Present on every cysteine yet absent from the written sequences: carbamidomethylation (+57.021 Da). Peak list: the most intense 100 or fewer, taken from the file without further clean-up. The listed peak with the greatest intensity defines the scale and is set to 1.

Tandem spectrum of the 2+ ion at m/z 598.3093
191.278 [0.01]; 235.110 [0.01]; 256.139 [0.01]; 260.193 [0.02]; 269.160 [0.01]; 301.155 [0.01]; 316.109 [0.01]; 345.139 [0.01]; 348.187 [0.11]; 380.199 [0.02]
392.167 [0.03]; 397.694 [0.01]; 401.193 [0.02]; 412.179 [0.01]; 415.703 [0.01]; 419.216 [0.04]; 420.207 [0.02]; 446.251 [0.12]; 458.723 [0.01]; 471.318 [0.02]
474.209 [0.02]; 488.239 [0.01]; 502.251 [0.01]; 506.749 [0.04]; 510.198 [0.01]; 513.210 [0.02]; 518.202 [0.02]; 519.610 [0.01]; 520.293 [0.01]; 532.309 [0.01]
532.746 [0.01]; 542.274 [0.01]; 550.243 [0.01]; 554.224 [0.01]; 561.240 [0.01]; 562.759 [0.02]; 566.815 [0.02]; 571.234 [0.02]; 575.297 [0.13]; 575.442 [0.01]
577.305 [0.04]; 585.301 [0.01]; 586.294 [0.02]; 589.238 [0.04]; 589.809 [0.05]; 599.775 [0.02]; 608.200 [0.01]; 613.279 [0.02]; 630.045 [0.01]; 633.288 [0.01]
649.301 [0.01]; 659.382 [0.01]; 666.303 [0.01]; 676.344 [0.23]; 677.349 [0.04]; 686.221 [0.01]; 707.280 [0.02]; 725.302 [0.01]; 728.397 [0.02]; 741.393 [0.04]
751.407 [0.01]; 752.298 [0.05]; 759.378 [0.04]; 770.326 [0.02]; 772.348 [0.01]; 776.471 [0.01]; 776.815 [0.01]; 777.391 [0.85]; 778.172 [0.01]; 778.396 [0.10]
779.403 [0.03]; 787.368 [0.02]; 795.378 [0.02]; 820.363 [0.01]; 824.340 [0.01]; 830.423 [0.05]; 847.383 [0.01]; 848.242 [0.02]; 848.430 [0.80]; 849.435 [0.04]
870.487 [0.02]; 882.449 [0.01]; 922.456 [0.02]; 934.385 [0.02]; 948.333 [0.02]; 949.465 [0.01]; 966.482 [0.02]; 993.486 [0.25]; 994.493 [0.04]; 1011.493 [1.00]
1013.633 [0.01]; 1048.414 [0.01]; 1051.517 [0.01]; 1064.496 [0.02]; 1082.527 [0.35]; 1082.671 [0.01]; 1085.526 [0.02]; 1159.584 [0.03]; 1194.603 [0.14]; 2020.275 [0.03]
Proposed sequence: LAYATTEGELK [0.99]
Molecular formula: C53H86N12O19; Precursor error: -7.7 ppm; Backbone bonds with an ion: 8 of 10; Taxon: Periconia digitata; Measured neutral mass: 1194.604 Da; Termini: one end was not made by the enzyme; Order not fixed by the main ion series: G8-E9, L10-K11
Peak identities:
ion	m/z
y2+	260.193
int EGE	316.109
b3+	348.187
y7-H2O++	380.199
y4+	446.251
y5+	575.297
y6+	676.344
y6+ 13C	677.349
y7-H2O+	759.378
y7+	777.391
y7+ 13C	778.396
y7+ 13C2	779.403
y8-H2O+	830.423
y8+	848.430
y8+ 13C	849.435
y9-H2O+	993.486
y9-H2O+ 13C	994.493
y9+	1011.493
y10+	1082.527

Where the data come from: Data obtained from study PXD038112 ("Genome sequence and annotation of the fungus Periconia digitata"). Sample source (organism): Periconia digitata. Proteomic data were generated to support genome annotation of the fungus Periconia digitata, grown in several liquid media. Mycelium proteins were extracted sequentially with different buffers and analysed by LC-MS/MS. Sample conditions: strain: Y3 (CNCM I-4278); material: mycelium. The digestion used trypsin. Data acquired on timsTOF Pro.